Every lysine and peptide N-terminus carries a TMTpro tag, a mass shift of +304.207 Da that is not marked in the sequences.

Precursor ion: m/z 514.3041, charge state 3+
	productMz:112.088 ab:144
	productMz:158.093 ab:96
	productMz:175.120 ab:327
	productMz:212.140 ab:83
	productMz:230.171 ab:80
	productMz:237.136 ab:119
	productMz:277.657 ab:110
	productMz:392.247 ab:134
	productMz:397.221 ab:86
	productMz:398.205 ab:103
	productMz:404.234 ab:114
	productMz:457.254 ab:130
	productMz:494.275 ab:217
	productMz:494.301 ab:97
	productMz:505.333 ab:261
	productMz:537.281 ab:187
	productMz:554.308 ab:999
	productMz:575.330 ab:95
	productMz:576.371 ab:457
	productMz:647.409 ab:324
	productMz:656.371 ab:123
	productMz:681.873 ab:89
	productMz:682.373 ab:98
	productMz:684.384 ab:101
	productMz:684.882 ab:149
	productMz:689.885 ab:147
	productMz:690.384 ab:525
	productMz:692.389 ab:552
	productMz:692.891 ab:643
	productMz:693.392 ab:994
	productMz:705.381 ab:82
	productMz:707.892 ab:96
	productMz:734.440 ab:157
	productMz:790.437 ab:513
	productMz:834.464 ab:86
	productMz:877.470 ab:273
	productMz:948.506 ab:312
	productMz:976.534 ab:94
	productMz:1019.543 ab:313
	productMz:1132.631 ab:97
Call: SLAASPRPPQGR
Reliability: almost certain
Mass error: +6.4 ppm
Bond coverage: 8 of 11
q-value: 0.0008
Protein match: Dolichol-phosphate mannosyltransferase subunit 1 (Dpm1, O70152)
Residues: 9-20
Measured neutral mass: 1539.890 Da
Peaks accounted for: 175.120 y1 | 457.254 y4 | 554.308 y5 | 277.657 y5++ | 404.234 y7++ | 575.330 y11++ | 392.247 b1 | 505.333 b2 | 576.371 b3 | 647.409 b4 | 734.440 b5 | 494.301 b7++ | 158.093 y1-NH3 | 537.281 y5-NH3 | 790.437 y7-NH3 | 877.470 y8-NH3 | 948.506 y9-NH3 | 1019.543 y10-NH3 | 1132.631 y11-NH3 | 112.088 imm(R-NH3)

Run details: Organism: Mus musculus. The study examines how protein solubility (the insoluble proteome) changes in mouse white adipose tissue with aging. Soluble and insoluble tissue fractions were labeled with 18-plex TMT, pooled into one mix, and analyzed as a series of basic pH reverse phase fractions. Sample details: run type: fraction series; material: white adipose tissue; fraction: basic pH reverse phase fraction 26. Protease: trypsin. Instrument and fragmentation method: Q Exactive HF, HCD.